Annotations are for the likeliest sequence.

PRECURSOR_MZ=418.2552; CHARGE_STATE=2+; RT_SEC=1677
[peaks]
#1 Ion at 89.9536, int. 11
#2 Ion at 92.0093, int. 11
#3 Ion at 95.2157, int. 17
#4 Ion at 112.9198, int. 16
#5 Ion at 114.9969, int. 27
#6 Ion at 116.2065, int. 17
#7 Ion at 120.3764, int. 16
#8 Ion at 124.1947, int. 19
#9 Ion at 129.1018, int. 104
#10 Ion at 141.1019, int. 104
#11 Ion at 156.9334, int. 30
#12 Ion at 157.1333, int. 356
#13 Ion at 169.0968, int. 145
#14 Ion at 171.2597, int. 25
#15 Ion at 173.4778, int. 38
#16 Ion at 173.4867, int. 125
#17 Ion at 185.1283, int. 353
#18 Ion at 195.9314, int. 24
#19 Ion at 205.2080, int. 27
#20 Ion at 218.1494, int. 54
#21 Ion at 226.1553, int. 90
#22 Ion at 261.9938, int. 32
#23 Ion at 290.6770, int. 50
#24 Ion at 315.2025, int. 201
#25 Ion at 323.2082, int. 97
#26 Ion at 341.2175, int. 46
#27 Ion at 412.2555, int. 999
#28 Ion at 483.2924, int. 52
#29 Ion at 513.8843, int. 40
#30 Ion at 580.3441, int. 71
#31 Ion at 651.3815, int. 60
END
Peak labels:
315.2025 → y3
412.2555 → y4
483.2924 → y5
580.3441 → y6
651.3815 → y7
185.1283 → b2
157.1333 → a2
141.1019 → int(AP-CO)
169.0968 → int(AP)
Peptide: ALAPAPSLP-(amid), firm, 99%
Formula: C39H66N10O10
Calculated mass: 834.4963 Da
Cleavages seen: 5 of 8
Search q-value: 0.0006
Species: Homo sapiens
Measured neutral mass: 834.496 Da
Order taken from the database: A1-L2, S7-P9

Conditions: The sample originates from Homo sapiens. Protease: none. What were the spectra measured on? Orbitrap Fusion.